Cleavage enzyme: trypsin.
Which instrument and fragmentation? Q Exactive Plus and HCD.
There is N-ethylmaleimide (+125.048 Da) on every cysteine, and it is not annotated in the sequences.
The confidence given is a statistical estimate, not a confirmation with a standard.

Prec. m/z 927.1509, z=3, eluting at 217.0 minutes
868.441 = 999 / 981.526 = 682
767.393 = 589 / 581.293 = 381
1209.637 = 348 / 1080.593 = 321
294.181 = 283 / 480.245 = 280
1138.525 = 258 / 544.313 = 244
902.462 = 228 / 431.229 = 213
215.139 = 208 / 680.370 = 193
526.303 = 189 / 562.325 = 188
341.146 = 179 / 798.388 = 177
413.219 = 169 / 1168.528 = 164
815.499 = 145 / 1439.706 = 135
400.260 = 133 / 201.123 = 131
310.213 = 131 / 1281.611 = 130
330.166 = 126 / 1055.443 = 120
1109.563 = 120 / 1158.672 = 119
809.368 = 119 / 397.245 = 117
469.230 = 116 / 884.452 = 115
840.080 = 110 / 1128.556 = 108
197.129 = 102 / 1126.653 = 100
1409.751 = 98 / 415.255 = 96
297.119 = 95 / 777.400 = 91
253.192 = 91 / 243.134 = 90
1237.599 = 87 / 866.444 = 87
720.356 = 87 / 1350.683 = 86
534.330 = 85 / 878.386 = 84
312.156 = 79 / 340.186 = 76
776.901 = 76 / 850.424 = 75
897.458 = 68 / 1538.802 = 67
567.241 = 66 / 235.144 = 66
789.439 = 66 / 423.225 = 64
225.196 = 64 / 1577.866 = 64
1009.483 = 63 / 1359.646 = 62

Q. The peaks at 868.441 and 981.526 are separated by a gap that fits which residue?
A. A residue mass of 113.084, that of leucine or isoleucine (L/I), matches the observed gap of 113.085.

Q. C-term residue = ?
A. Lysine (K)

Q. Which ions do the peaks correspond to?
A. y2 at 294.181 | y3 at 423.225 | y4 at 480.245 | y5 at 581.293 | y7 at 767.393 | y8 at 868.441 | y9 at 981.526 | y10 at 1080.593 | y11 at 1209.637 | y13 at 1409.751 | y14 at 1538.802 | y20²⁺ at 1109.563 | b2 at 215.139 | b4 at 415.255 | b5 at 562.325 | b8 at 902.462 | b10 at 1128.556 | y8-H2O at 850.424 | b2-H2O at 197.129 | b3-H2O at 310.213 | b4-H2O at 397.245 | b5-H2O at 544.313 | b8-H2O at 884.452 | b13-H2O at 1439.706 | a5 at 534.330 | internal-LS at 201.123 | internal-EL at 243.134 | internal-LES-H2O at 312.156 | internal-LES at 330.166 | internal-PEL at 340.186 | internal-PDQ at 341.146 | internal-PELE at 469.230 | internal-PDQPE at 567.241

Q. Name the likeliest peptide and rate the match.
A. ITLSFPDQPELESLEVLTSVTGEFK
Confidence in the match: very strong

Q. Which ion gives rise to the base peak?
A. mz=868.441; ion=y8; description=the last 8 residues (TSVTGEFK), charge 1+

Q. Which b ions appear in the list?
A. b2, b4, b5, b8 and b10.